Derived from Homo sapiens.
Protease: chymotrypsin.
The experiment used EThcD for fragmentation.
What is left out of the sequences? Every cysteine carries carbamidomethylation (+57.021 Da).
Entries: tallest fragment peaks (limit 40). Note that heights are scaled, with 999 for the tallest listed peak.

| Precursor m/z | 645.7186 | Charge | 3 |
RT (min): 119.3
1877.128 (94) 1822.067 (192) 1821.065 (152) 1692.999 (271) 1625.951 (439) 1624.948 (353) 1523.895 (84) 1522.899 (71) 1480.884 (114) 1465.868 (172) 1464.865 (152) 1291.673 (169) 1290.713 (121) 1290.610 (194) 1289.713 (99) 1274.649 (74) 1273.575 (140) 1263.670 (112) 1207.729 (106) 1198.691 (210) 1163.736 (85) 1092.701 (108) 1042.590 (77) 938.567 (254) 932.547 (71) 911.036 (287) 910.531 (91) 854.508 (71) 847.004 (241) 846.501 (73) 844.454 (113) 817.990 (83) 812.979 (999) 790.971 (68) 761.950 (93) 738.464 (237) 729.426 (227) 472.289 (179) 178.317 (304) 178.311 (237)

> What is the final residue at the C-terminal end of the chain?
Leucine or isoleucine, i.e. L/I.

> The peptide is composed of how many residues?
It contains 19 residues.

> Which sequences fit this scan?
1. VQGLGVASDVVRKVAQVPL (prob. 99%)

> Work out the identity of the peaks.
c5: 472.289
c8: 729.426
z7: 738.464
c16++: 812.979
z16++: 817.990
c9: 844.454
z17++: 846.501
y17++: 854.508
z18++: 910.531
c18++: 911.036
c11: 1042.590
z10: 1092.701
c12: 1198.691
z11: 1207.729
z14: 1464.865
z14+H: 1465.868
y14: 1480.884
z15+H: 1522.899
z15+H iso1: 1523.895
c16: 1624.948
c16 iso1: 1625.951
z17+H: 1692.999
c18: 1821.065
c18 iso1: 1822.067

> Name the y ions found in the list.
y14 and y17.

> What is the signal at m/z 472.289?
m/z 472.289 is due to c5, that is, the first 5 residues (VQGLG), charge 1+.